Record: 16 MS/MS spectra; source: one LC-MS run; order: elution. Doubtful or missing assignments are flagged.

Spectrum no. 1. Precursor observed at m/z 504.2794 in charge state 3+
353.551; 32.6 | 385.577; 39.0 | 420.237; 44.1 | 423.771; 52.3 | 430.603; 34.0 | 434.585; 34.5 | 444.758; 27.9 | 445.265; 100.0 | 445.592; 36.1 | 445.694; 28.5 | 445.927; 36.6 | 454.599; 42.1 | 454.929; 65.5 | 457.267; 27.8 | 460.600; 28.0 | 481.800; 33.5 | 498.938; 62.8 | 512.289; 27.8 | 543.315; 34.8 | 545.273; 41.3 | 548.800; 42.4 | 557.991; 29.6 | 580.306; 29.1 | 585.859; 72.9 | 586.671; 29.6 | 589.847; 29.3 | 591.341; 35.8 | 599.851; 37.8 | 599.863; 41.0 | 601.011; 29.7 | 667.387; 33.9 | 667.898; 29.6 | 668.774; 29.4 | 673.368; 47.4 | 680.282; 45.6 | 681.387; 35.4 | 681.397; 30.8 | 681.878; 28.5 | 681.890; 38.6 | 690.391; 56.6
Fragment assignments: 512.289 (y8++); 545.273 (b5); 673.368 (b6); 543.315 (b9++); 599.851 (b10++); 681.387 (b11++); 591.341 (b10-NH3++); 681.890 (b11++ isotope)
Proposed peptide: RTTEGKKRQLYM
How sure: 0.99
Alternatives: nothing close
Mass error: +5.1 ppm

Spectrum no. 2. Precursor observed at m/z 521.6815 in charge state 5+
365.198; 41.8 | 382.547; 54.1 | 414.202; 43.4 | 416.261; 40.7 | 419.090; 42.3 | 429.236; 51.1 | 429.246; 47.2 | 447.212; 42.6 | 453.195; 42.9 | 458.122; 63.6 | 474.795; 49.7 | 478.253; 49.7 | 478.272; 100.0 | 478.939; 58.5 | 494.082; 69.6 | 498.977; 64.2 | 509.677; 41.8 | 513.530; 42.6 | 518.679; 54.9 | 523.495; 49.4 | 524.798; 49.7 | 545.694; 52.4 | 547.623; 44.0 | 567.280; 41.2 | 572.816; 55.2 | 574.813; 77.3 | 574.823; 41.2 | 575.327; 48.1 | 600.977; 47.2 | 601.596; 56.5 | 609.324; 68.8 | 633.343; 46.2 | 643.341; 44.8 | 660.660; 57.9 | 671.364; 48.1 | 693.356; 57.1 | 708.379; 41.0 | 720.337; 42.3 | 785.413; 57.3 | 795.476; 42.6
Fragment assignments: 574.813 (y10++); 643.341 (y11++); 429.236 (y11+++); 478.253 (y12+++); 785.413 (y13++); 547.623 (y14+++); 633.343 (y16+++); 365.198 (b3); 693.356 (b17+++); 708.379 (y12-NH3++)
Proposed peptide: HINQTLKEAHFHSLQHRGRPPT
How sure: 0.90
Alternatives: nothing close
Mass error: +5.0 ppm

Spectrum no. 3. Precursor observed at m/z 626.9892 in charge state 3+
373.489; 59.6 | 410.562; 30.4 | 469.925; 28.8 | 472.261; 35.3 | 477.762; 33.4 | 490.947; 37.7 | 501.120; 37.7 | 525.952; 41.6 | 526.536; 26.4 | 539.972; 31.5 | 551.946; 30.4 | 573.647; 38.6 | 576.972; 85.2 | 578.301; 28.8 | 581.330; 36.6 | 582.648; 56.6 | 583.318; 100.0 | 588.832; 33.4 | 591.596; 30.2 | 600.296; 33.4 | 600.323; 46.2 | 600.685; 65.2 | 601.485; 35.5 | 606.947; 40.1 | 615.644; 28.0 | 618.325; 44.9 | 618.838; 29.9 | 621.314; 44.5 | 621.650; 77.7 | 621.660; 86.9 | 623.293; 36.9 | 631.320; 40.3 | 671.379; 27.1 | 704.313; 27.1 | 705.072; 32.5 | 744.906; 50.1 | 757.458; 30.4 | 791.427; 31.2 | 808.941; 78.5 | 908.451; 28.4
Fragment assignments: 631.320 (y10++); 618.325 (b5); 671.379 (b11++); 744.906 (b12++); 808.941 (b13++); 600.323 (b5-H2O); 477.762 (b8-H2O++); 621.314 (precursor-NH3+++); 621.650 (precursor-NH3+++ isotope)
Proposed peptide: FENKVPEKQKLFQED
How sure: 0.90
Alternatives: nothing close
Mass error: -3.5 ppm

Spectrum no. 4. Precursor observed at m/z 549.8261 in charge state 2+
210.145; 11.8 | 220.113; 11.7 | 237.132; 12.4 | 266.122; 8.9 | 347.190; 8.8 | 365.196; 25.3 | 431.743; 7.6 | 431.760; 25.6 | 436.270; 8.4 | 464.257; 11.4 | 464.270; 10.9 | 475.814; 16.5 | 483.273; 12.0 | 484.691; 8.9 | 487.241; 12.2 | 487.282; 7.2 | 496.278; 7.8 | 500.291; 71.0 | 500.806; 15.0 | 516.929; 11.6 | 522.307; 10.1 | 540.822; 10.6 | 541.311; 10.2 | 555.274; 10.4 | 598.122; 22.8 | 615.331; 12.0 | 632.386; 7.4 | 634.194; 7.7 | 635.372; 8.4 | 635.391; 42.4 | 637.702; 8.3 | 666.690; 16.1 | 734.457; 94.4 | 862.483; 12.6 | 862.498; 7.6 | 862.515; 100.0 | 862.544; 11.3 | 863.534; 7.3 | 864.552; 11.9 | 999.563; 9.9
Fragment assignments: 522.307 (y4); 635.391 (y5); 734.457 (y6); 862.515 (y7); 431.760 (y7++); 999.563 (y8); 500.291 (y8++); 237.132 (b2); 365.196 (b3); 464.257 (b4); 436.270 (a4); 540.822 (precursor-H2O++); 541.311 (precursor-NH3++)
Proposed peptide: VHQVLYRAL
How sure: 0.99
Alternatives: nothing close
Mass error: +2.8 ppm

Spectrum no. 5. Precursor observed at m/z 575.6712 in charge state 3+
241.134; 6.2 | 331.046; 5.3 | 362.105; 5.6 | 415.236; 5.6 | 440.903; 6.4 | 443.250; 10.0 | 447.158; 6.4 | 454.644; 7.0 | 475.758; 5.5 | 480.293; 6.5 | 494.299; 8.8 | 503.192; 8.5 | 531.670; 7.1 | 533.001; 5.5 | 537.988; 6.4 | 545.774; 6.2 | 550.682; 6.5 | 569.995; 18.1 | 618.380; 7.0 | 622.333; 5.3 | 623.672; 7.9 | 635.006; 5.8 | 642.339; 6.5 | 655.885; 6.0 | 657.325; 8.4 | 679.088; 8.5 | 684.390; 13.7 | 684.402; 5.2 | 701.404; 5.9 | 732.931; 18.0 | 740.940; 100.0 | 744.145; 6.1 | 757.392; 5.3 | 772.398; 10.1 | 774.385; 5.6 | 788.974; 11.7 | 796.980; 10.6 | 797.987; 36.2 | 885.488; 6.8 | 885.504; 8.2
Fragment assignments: 415.236 (y4); 772.398 (y7); 885.488 (y8); 443.250 (y8++); 684.402 (y12++); 740.940 (y13++); 494.299 (y13+++); 655.885 (b11++); 732.931 (b13++); 796.980 (b14++); 788.974 (y14-NH3++); 569.995 (precursor-NH3+++)
Proposed peptide: MIIQRVVLNSRPGKN
How sure: 0.99
Alternatives: nothing close
Mass error: +2.2 ppm

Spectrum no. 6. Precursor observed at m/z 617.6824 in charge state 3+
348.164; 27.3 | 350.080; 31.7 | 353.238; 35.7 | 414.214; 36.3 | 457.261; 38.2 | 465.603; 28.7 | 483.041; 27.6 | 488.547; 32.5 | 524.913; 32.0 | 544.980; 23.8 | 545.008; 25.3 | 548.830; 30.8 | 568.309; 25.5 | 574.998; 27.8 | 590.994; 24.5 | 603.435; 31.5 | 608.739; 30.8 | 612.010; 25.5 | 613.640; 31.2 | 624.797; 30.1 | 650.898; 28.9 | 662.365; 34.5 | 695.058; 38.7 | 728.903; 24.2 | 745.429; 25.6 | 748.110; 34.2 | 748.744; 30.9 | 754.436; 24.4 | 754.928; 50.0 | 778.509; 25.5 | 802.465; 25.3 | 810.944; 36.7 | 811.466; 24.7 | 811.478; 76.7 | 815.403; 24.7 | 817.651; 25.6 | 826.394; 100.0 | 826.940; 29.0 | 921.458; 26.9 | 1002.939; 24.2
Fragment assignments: 826.394 (y7); 662.365 (y11++); 754.436 (y13++); 457.261 (b4); 745.429 (b13++); 921.458 (y8-H2O); 802.465 (y14-NH3++); 612.010 (precursor-NH3+++)
Proposed peptide: TELLAKKQLPTEHTEL
How sure: 0.90
Alternatives: nothing close
Mass error: +5.6 ppm

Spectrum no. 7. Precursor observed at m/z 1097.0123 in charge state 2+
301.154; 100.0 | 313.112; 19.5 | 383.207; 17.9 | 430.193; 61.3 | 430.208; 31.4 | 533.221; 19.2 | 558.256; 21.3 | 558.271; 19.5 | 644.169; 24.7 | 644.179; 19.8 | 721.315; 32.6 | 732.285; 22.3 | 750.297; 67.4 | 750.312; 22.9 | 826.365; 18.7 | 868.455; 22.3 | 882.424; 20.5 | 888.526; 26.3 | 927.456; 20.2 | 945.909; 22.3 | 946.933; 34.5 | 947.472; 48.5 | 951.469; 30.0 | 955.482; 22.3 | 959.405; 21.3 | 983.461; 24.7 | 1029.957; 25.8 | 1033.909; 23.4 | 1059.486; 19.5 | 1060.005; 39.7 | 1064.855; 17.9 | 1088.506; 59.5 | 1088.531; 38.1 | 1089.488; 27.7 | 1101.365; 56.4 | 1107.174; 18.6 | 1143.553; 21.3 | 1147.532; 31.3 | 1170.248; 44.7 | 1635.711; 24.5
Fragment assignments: 301.154 (y3); 430.193 (y4); 558.256 (y5); 721.315 (y6); 1147.532 (y10); 951.469 (y19++); 750.312 (b9); 1143.553 (b13); 882.424 (b18++); 946.933 (b19++); 1059.486 (b21++); 1060.005 (y21-NH3++); 732.285 (b9-H2O); 1088.506 (precursor-NH3++)
Proposed peptide: GFSGGGSAEPAKPDITYQEPQG
How sure: 0.90
Alternatives: nothing close
Mass error: +3.6 ppm

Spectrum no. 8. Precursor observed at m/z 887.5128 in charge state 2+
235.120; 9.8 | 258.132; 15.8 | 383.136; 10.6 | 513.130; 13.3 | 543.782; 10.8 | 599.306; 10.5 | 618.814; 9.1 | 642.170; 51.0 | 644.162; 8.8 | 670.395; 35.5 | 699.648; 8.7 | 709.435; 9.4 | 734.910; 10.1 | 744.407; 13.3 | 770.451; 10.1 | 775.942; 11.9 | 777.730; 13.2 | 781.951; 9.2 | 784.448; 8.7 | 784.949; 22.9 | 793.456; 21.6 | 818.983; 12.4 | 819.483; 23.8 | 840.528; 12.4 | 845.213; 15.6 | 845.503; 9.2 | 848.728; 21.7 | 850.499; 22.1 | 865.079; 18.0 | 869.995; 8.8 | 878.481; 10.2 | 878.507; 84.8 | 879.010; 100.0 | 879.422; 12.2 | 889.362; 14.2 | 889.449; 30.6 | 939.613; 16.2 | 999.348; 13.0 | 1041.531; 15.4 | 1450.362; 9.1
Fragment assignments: 709.435 (y7); 670.395 (y13++); 770.451 (y15++); 818.983 (y16++); 235.120 (b2); 793.456 (b15++); 734.910 (b14-H2O++); 784.448 (b15-H2O++); 784.949 (b15-NH3++); 878.507 (precursor-H2O++); 879.010 (precursor-NH3++); 819.483 (y16++ isotope)
Proposed peptide: HPSLPPVVHTVHGKVLG
How sure: 0.90
Alternatives: nothing close
Mass error: +3.4 ppm

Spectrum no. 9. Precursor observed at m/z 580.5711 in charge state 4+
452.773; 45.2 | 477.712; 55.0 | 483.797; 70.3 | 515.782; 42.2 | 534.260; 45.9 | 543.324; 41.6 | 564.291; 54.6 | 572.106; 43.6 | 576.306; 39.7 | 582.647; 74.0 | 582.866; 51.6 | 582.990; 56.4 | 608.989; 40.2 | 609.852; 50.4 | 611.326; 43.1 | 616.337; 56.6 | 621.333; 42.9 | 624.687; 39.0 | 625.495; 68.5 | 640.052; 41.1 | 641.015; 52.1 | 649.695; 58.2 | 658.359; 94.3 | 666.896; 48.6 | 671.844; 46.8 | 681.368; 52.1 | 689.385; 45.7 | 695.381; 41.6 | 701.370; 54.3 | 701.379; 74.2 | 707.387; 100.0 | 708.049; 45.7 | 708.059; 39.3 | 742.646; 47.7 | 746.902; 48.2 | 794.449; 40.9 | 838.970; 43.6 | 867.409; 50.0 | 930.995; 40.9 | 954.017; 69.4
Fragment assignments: 867.409 (y7-NH3); 576.306 (precursor-NH3++++)
Proposed peptide: SLVNKTTHLIAKEEMIHNLQ
How sure: 0.50
Alternatives: nothing close

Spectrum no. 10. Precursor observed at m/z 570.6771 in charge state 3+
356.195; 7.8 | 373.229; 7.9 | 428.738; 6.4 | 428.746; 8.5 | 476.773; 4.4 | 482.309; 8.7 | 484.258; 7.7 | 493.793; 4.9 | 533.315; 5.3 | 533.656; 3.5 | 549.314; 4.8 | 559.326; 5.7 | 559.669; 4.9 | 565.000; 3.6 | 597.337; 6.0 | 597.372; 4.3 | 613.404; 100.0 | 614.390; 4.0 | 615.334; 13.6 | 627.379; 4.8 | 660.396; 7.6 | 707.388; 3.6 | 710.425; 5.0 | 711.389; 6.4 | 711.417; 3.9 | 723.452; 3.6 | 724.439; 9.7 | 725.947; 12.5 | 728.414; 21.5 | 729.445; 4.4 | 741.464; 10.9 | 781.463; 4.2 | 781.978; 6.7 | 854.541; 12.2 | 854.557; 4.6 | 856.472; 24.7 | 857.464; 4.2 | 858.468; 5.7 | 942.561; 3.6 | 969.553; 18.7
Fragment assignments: 613.404 (y6); 741.464 (y7); 854.541 (y8); 725.947 (y13++); 373.229 (b3); 615.334 (b5); 728.414 (b6); 856.472 (b7); 428.738 (b7++); 969.553 (b8); 549.314 (b9++); 724.439 (y7-NH3); 356.195 (b3-NH3); 484.258 (b4-NH3); 711.389 (b6-NH3); 476.773 (b8-NH3++); 781.463 (b14-NH3++); 565.000 (precursor-NH3+++); 482.309 (PGKAK internal)
Proposed peptide: MKLQNLQLQPGKAKL
How sure: 0.99
Alternatives: nothing close
Mass error: +4.2 ppm

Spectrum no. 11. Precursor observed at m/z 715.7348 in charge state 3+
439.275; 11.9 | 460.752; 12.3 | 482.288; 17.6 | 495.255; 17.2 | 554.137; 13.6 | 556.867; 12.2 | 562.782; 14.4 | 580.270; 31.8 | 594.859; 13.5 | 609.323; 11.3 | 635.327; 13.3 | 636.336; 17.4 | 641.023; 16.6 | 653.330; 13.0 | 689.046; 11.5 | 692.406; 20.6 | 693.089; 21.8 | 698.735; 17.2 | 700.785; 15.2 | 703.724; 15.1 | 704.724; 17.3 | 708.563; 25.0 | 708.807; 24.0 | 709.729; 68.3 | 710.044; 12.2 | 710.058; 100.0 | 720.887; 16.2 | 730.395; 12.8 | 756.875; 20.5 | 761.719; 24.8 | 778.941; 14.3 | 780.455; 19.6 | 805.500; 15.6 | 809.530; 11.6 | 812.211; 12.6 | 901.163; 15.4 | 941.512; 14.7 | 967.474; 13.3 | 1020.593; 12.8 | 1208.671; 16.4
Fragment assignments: 692.406 (y5); 805.500 (y6); 482.288 (y8++); 1020.593 (y9); 1208.671 (y11); 635.327 (b12++); 580.270 (b5-NH3); 460.752 (b8-NH3++); 709.729 (precursor-H2O+++); 710.058 (precursor-NH3+++)
Proposed peptide: QPKDQVQISTGSALFIEKR
How sure: 0.90
Alternatives: nothing close
Mass error: +11.0 ppm

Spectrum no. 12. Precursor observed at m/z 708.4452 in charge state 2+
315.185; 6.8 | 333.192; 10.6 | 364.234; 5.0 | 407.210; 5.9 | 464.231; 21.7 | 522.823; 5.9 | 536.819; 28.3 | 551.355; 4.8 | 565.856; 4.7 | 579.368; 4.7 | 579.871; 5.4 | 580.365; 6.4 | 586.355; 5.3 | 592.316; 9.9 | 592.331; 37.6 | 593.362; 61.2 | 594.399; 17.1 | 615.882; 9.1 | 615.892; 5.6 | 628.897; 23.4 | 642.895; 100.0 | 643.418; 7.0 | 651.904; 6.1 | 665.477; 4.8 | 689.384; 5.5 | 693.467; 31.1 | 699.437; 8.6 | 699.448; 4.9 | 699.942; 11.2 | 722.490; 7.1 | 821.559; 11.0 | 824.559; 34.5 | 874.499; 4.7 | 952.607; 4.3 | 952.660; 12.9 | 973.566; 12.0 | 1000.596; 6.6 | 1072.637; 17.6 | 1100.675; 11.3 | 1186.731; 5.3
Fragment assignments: 824.559 (y8); 952.660 (y9); 615.882 (y11++); 333.192 (b3); 464.231 (b4); 592.331 (b5); 689.384 (b6); 874.499 (b8); 973.566 (b9); 1072.637 (b10); 536.819 (b10++); 593.362 (b11++); 642.895 (b12++); 315.185 (b3-H2O); 699.437 (precursor-H2O++); 699.942 (precursor-NH3++); 407.210 (KFM internal); 594.399 (PGKVVL internal)
Proposed peptide: GKFMKPGKVVLVL
How sure: 0.99
Alternatives: nothing close
Mass error: +1.7 ppm

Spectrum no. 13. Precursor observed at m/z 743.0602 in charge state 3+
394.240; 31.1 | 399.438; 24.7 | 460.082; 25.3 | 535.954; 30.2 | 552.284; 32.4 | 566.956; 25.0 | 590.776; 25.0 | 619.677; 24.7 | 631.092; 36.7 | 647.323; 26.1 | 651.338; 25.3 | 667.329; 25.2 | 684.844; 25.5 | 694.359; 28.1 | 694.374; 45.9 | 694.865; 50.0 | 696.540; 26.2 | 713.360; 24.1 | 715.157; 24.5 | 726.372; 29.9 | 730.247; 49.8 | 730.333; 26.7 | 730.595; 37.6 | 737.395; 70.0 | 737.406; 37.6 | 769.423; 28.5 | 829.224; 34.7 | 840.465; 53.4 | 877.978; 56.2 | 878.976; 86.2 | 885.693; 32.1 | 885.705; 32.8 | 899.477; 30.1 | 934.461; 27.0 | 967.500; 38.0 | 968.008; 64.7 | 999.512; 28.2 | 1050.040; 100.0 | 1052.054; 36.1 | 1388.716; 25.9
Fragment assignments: 694.359 (y12++); 877.978 (y16++); 999.512 (y18++); 1050.040 (y19++); 769.423 (b7); 840.465 (b8); 967.500 (b18++); 552.284 (b5-H2O); 667.329 (b13-NH3++); 737.395 (precursor-NH3+++); 968.008 (b18++ isotope)
Proposed peptide: KTQDPAKAPNSPDVLEIEFK
How sure: 0.90
Alternatives: nothing close
Mass error: +2.5 ppm

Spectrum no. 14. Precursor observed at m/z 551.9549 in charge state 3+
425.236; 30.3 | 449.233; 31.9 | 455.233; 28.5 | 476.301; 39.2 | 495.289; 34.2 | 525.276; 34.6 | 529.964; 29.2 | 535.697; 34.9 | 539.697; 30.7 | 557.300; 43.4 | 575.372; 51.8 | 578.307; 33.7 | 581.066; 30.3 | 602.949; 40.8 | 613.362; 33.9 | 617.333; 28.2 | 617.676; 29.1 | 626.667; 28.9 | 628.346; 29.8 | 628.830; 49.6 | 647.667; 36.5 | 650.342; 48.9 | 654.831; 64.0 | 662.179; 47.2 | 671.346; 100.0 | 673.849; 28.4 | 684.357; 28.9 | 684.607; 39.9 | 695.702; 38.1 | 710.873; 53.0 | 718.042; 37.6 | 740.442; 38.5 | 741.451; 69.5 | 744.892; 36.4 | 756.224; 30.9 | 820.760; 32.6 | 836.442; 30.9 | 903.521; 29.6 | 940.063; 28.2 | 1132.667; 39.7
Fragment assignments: 740.442 (y6); 903.521 (y7); 449.233 (b4); 744.892 (b13++)
Proposed peptide: FSLTNGMYPHKLVF
How sure: 0.90
Alternatives: nothing close
Mass error: +2.6 ppm

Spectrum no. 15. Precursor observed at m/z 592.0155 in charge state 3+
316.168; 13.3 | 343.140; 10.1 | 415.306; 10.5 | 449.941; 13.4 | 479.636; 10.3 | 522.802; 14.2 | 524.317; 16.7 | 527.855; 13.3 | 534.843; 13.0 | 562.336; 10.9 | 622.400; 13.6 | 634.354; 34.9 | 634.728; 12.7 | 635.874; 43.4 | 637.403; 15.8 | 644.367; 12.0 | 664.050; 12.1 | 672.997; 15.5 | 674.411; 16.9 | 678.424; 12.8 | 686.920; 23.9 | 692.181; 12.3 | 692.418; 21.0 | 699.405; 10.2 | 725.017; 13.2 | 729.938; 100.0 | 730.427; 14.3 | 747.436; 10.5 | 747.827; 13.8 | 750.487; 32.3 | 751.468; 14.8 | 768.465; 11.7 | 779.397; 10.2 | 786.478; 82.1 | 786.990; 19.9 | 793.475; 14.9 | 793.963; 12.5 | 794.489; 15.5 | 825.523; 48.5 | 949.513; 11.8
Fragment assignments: 825.523 (y8); 729.938 (y14++); 786.478 (y15++); 316.168 (b3); 949.513 (b9); 524.317 (PQKGI internal); 637.403 (PQKGIL internal)
Proposed peptide: AMLSTGFKIPQKGILIG
How sure: 0.90
Alternatives: nothing close
Mass error: +1.4 ppm

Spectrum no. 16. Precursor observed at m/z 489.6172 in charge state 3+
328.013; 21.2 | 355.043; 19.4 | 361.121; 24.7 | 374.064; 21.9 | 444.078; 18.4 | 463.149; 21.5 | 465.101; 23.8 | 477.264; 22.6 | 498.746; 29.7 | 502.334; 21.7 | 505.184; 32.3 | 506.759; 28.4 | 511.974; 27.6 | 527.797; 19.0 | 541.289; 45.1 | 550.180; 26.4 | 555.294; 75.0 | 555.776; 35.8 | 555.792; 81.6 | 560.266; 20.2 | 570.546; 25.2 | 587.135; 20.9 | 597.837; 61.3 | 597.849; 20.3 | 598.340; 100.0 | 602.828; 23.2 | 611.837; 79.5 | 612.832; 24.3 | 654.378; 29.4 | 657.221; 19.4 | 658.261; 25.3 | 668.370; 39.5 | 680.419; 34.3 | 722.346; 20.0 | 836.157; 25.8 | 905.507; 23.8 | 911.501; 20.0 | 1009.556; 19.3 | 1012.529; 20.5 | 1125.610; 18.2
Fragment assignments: 658.261 (b6); 1012.529 (b9); 555.294 (b10++); 611.837 (b11++); 668.370 (b12++); 602.828 (b11-H2O++); 555.792 (b10++ isotope)
Proposed peptide: AGYNHDKLIPLLL
How sure: 0.90
Alternatives: nothing close
Mass error: +0.3 ppm

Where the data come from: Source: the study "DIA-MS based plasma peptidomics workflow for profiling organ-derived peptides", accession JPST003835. Source species: Mus musculus. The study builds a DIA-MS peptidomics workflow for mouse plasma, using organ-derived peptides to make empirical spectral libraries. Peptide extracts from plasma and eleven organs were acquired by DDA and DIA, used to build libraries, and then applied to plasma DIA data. Experimental condition: material: liver; extract: endogenous peptide extract. Proteolytic digestion was not part of the sample preparation. For these measurements the instrument was timsTOF HT.